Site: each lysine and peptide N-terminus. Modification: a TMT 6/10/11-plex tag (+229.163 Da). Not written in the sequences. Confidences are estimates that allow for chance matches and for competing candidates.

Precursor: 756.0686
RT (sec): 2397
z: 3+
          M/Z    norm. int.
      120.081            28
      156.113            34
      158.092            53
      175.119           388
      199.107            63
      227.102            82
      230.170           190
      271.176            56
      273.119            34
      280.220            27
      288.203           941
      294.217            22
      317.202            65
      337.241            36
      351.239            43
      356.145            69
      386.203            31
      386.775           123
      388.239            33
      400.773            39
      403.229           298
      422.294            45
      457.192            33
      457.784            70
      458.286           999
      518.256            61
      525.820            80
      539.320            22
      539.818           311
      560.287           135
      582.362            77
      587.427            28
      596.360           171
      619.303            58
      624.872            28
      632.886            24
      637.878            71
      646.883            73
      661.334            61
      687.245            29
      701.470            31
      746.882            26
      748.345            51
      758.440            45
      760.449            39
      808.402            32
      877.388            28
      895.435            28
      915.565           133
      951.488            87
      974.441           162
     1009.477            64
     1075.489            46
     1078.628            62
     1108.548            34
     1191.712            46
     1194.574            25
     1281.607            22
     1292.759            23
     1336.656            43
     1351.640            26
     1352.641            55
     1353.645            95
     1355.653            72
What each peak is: 175.119: y1 +R | 288.203: y2 +L | 403.229: y3 +D | 518.256: y4 +N(+0.98) | 619.303: y5 +T | 748.345: y6 +E | 877.388: y7 +E | 974.441: y8 +P | 1075.489: y9 +T | 1351.640: y11 +YL | 587.427: b1 +K | 294.217: b1^2+ | 701.470: b2 +N | 351.239: b2^2+ | 400.773: b3^2+ +V | 915.565: b4 +D | 458.286: b4^2+ | 1078.628: b5 +Y | 539.818: b5^2+ | 1191.712: b6 +L | 596.360: b6^2+ | 1292.759: b7 +T | 646.883: b7^2+ | 158.092: y1-NH3 | 271.176: y2-NH3 | 386.203: y3-NH3 | 637.878: b7-H2O^2+ | 199.107: int TP | 227.102: int PE | 356.145: int PEE | 457.192: int TPEE | 687.245: int PEETN(+0.98)D | 230.170: tag ion
Top candidate: KNVDYLTPEETN(+0.98)DLR
Certainty: 99%
Calculated monoisotopic mass: 2265.1894 Da; Precursor mass error: -2.4 ppm; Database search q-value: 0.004; Protein: Hemocyanin type 1 (A0A7R6RYX0); Protein positions: 857-871; Order taken from the database: none

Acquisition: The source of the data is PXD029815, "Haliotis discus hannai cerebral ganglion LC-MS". Species of origin: Haliotis discus hannai. Digestion: trypsin. Fragment spectra were generated by HCD and measured on LTQ FT.